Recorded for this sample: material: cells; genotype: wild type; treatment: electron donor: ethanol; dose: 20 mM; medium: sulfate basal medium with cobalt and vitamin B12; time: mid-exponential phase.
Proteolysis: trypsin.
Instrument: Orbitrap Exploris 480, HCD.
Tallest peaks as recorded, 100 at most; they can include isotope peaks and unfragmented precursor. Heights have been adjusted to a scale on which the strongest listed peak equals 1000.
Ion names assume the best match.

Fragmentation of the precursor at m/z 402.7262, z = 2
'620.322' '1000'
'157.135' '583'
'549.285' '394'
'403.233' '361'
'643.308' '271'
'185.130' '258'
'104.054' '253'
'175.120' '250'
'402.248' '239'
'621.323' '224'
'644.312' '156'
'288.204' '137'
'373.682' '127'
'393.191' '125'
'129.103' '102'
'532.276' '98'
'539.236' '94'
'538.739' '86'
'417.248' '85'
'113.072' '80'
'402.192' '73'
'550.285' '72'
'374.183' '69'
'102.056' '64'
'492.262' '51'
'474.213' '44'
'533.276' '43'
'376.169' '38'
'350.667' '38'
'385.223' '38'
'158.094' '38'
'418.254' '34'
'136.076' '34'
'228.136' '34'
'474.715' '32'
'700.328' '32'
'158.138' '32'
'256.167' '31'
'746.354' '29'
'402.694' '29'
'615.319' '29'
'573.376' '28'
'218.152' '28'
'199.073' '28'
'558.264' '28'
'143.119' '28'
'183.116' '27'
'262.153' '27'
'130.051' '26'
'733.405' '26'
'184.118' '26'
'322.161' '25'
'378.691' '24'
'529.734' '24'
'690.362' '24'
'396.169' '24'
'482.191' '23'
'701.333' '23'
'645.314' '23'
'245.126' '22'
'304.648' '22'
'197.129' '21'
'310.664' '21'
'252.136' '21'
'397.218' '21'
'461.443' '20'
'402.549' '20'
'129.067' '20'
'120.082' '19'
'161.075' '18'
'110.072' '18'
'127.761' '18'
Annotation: y1 175.120 | y2 262.153 | y3 393.191 | y4 492.262 | y5 549.285 | y6 620.322 | y6^2+ 310.664 | y7 733.405 | b2 185.130 | b3 256.167 | y1-NH3 158.094 | y2-NH3 245.126 | y3-NH3 376.169 | a2 157.135 | internal AG 129.067 | internal AGV 228.136 | Imm-M 104.054 | a2 iso1 158.138 | y5 iso1 550.285 | y6 iso1 621.323
Possible peptides:
#1 ALAGVMSR (secure)
Calculated mass: 803.4324 Da; Precursor error: +6.8 ppm; Share of listed intensity explained: 54%; Cleavages seen: 7 of 7